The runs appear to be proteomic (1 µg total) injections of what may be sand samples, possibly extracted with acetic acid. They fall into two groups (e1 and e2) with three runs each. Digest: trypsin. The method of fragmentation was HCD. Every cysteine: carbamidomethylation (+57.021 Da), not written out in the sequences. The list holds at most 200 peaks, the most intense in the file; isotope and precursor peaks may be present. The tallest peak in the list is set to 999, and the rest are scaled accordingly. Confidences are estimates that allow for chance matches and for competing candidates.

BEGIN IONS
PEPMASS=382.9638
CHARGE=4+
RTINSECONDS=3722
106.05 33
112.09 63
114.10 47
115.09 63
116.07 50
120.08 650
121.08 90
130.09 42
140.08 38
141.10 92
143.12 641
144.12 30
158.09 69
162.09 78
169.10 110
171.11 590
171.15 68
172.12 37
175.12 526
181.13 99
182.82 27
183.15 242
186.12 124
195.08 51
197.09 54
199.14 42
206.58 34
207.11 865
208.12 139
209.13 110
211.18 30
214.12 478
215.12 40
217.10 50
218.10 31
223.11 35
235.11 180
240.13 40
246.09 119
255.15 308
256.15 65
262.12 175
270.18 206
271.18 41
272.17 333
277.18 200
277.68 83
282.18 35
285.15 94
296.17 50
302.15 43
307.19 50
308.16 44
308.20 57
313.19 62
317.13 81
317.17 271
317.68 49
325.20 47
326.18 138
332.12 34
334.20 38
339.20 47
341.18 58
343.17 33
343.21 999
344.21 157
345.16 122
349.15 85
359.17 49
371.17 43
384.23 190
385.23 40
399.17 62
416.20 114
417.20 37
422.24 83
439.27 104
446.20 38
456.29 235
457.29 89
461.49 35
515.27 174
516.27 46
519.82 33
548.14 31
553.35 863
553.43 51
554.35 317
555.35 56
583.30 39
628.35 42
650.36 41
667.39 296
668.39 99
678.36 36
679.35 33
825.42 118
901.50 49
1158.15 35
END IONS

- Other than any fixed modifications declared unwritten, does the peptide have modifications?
  No modification to report.

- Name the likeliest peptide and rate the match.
  AVVNMISFNPIAPR
Certainty: 0.99
Other contenders: n/a

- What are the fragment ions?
  175.12	y1
272.17	y2
343.21	y3
456.29	y4
553.35	y5
277.18	y5^2
667.39	y6
334.20	y6^2
901.50	y8
171.11	b2
270.18	b3
515.27	b5
628.35	b6
158.09	y1-17
255.15	y2-17
325.20	y3-18
326.18	y3-17
439.27	y4-17
650.36	y6-17
143.12	a2
141.10	internal AP-28
169.10	internal AP
171.15	internal VV-28
186.12	internal VN-28
199.14	internal VV
207.11	internal SF-28
214.12	internal VN
217.10	internal SF-18
218.10	internal NM-28
235.11	internal SF
246.09	internal NM
262.12	internal FN
282.18	internal PIA
313.19	internal VVN
345.16	internal VNM
349.15	internal SFN
359.17	internal FNP
446.20	internal SFNP
112.09	R-17 immonium
120.08	F immonium
121.08	F immonium M+1
144.12	a2 M+1
172.12	b2 M+1
208.12	internal SF-28 M+1
215.12	internal VN M+1
256.15	y2-17 M+1
271.18	b3 M+1
277.68	y5^2 M+1
344.21	y3 M+1
457.29	y4 M+1
516.27	b5 M+1
554.35	y5 M+1
555.35	y5 M+2
668.39	y6 M+1

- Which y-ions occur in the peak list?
  y1, y2, y3, y4, y5, y6 and y8.

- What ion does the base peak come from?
  m/z 343.21 is assigned as y3, that is, the last 3 residues (APR), charge 1+.